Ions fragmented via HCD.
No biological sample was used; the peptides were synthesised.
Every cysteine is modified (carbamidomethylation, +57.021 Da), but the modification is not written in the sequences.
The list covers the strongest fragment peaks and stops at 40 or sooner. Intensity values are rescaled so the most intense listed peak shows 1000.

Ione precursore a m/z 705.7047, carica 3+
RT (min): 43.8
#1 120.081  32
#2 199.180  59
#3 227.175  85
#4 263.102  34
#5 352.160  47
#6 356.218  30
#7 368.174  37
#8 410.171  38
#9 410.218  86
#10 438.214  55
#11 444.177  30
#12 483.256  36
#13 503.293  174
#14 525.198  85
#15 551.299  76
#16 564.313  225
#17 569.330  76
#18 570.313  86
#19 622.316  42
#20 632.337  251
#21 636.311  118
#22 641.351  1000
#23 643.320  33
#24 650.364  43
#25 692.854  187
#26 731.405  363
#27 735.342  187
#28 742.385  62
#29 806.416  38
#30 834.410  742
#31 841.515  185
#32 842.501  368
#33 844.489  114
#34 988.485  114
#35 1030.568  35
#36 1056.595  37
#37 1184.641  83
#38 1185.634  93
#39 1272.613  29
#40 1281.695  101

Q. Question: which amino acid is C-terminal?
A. Arginine [R].

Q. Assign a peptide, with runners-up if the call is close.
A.
#1 DVHPASGAVPGPWLVEGTAVR | 0.99

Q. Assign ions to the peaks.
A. 352.160 [b3], 368.174 [b8++], 438.214 [internal-PGPW], 483.256 [internal-PASGAV], 503.293 [y5], 551.299 [internal-PGPWL], 564.313 [y10++], 632.337 [y6], 636.311 [b13++], 641.351 [y12++], 650.364 [internal-PGPWLV], 692.854 [b14++], 731.405 [y7], 735.342 [b8], 742.385 [b15++], 806.416 [a9], 834.410 [b9], 844.489 [y8], 988.485 [b11], 1030.568 [y9], 1184.641 [y11], 1185.634 [y11 M+1], 1281.695 [y12]

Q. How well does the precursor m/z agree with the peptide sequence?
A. m/z calculated: 705.7042. Resulting error: +0.7 ppm.